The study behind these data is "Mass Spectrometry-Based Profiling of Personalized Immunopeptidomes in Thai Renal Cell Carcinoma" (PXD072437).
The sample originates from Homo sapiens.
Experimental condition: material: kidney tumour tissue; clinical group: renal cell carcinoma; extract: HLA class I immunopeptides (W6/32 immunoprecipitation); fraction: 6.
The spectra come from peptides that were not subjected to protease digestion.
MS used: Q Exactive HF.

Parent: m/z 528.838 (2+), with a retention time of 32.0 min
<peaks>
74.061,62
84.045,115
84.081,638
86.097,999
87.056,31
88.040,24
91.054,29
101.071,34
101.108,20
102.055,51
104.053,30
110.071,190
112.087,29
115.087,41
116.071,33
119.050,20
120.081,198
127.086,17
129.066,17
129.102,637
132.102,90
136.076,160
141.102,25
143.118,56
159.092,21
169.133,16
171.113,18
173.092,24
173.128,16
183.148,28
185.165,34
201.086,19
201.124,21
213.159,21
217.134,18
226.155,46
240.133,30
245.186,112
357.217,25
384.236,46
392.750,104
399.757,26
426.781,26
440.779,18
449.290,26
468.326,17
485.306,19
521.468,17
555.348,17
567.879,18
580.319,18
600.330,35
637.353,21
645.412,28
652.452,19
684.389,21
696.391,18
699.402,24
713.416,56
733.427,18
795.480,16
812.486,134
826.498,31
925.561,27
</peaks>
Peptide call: KEKVDLVLL
Chance of being right: 0.98
Not ruled out: n/a
Modified residues: none | Molecular formula: C49H89N11O14 | Explained intensity: 50% | Backbone bonds with an ion: 5 of 8 | Source protein: Electron transfer flavoprotein subunit beta (ETFB, P38117) | Species: Homo sapiens
Fragment ions:
<peaks>
74.061,62 (n/a)
84.045,115 (imm(E-H2O))
84.081,638 (imm(K-NH3))
86.097,999 (imm(L/I))
87.056,31 (n/a)
88.040,24 (imm(D))
91.054,29 (n/a)
101.071,34 (n/a)
101.108,20 (a1)
102.055,51 (imm(E))
104.053,30 (n/a)
110.071,190 (n/a)
112.087,29 (n/a)
115.087,41 (n/a)
116.071,33 (n/a)
119.050,20 (n/a)
120.081,198 (n/a)
127.086,17 (n/a)
129.066,17 (n/a)
129.102,637 (n/a)
132.102,90 (y1)
136.076,160 (n/a)
141.102,25 (n/a)
143.118,56 (n/a)
159.092,21 (n/a)
169.133,16 (n/a)
171.113,18 (n/a)
173.092,24 (n/a)
173.128,16 (n/a)
183.148,28 (n/a)
185.165,34 (n/a)
201.086,19 (n/a)
201.124,21 (n/a)
213.159,21 (n/a)
217.134,18 (n/a)
226.155,46 (n/a)
240.133,30 (b2-H2O)
245.186,112 (y2)
357.217,25 (b6++)
384.236,46 (n/a)
392.750,104 (n/a)
399.757,26 (n/a)
426.781,26 (n/a)
440.779,18 (n/a)
449.290,26 (n/a)
468.326,17 (n/a)
485.306,19 (b4)
521.468,17 (n/a)
555.348,17 (n/a)
567.879,18 (n/a)
580.319,18 (n/a)
600.330,35 (b5)
637.353,21 (n/a)
645.412,28 (n/a)
652.452,19 (n/a)
684.389,21 (n/a)
696.391,18 (b6-NH3)
699.402,24 (n/a)
713.416,56 (b6)
733.427,18 (n/a)
795.480,16 (n/a)
812.486,134 (b7)
826.498,31 (n/a)
925.561,27 (b8)
</peaks>